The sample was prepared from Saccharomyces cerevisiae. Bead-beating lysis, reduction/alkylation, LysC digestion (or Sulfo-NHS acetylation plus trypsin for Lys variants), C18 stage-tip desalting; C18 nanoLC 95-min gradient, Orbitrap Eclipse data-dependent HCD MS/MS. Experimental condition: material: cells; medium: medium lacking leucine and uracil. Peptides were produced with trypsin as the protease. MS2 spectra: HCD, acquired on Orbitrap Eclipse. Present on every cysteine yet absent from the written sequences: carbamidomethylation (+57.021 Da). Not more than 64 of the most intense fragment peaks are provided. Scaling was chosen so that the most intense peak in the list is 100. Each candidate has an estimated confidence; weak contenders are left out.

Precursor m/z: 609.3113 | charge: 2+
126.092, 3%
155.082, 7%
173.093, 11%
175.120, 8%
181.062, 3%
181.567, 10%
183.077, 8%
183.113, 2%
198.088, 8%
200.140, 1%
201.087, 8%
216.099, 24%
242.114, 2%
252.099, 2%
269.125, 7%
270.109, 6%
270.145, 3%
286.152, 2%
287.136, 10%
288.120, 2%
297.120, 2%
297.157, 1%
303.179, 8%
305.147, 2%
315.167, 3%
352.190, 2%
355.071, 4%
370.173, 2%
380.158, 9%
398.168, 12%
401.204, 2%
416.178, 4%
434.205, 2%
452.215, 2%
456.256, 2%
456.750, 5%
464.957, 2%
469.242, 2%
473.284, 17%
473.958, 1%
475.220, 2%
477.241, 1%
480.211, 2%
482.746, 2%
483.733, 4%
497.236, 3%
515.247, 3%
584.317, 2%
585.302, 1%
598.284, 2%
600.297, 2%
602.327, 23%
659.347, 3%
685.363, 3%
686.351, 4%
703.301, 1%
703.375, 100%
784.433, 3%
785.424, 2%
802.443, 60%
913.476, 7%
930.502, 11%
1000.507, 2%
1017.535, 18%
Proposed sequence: EASQVTEK[Acetyl]QR - secure
Modified residues: acetylation on K8; Formula: C49H84N16O20; Calculated monoisotopic mass: 1216.6048 Da; Explained intensity: 84%; Cleavages seen: 8 of 9; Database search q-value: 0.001; Source protein: Large ribosomal subunit protein uL29A (RPL35A, P0CX84); Protein positions: 96-105; Observed mass: 1216.608 Da
What each peak is:
126.092, 3% = imm(K(ac)-NH3)
155.082, 7% = ?
173.093, 11% = a2
175.120, 8% = y1
181.062, 3% = ?
181.567, 10% = ?
183.077, 8% = b2-H2O
183.113, 2% = ?
198.088, 8% = int(SQ-H2O)
200.140, 1% = ?
201.087, 8% = b2
216.099, 24% = int(SQ)
242.114, 2% = ?
252.099, 2% = ?
269.125, 7% = int(ASQ-H2O)
270.109, 6% = b3-H2O
270.145, 3% = ?
286.152, 2% = y2-NH3
287.136, 10% = int(ASQ)
288.120, 2% = b3
297.120, 2% = ?
297.157, 1% = int(SQV-H2O)
303.179, 8% = y2
305.147, 2% = ?
315.167, 3% = int(SQV)
352.190, 2% = y5^2
355.071, 4% = ?
370.173, 2% = ?
380.158, 9% = ?
398.168, 12% = b4-H2O
401.204, 2% = int(TEK[Acetyl])
416.178, 4% = b4
434.205, 2% = ?
452.215, 2% = ?
456.256, 2% = y3-NH3
456.750, 5% = y7-H2O^2
464.957, 2% = ?
469.242, 2% = ?
473.284, 17% = y3
473.958, 1% = ?
475.220, 2% = ?
477.241, 1% = ?
480.211, 2% = ?
482.746, 2% = ?
483.733, 4% = ?
497.236, 3% = b5-H2O
515.247, 3% = b5
584.317, 2% = y4-H2O
585.302, 1% = y4-NH3
598.284, 2% = b6-H2O
600.297, 2% = ?
602.327, 23% = y4
659.347, 3% = ?
685.363, 3% = y5-H2O
686.351, 4% = y5-NH3
703.301, 1% = ?
703.375, 100% = y5
784.433, 3% = y6-H2O
785.424, 2% = y6-NH3
802.443, 60% = y6
913.476, 7% = y7-NH3
930.502, 11% = y7
1000.507, 2% = y8-NH3
1017.535, 18% = y8